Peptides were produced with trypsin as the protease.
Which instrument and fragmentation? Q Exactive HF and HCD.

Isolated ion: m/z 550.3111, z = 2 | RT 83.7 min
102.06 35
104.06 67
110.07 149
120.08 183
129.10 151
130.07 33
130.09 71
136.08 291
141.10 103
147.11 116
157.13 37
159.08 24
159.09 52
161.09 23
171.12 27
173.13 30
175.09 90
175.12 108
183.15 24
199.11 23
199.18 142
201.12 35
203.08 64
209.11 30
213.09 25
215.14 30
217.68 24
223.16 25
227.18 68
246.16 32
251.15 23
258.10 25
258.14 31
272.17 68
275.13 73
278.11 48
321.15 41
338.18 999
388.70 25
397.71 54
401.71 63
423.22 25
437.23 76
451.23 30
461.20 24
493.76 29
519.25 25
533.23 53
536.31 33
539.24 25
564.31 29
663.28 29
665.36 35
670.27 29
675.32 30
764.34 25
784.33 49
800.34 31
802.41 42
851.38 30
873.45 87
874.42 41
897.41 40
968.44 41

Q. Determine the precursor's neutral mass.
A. Applying (m/z − 1.00728) × 2 yields 1098.608 Da.

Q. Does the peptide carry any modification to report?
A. Nope.

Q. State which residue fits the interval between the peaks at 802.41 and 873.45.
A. A difference of 71.04 is observed; it matches alanine (A), residue mass 71.04.

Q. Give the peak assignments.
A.
147.11: y1+ +K
423.22: y3+ +FE
536.31: y4+ +I
665.36: y5+ +E
802.41: y6+ +H
401.71: y6++
873.45: y7+ +A
437.23: y7++
493.76: y8++ +L
227.18: b2+ +LL
130.09: y1-NH3+
258.14: y2-H2O+
199.18: a2+
451.23: internal LAHE
519.25: internal EIFE
110.07: H immonium
120.08: F immonium

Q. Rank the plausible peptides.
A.
1. LLAHEIFEK | 99%

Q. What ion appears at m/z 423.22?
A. At m/z 423.22: y3+, corresponding to the last 3 residues (FEK), charge 1+.

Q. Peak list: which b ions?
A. b2.

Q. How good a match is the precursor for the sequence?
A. Calculation gives m/z 550.3109, hence an error of +0.3 ppm.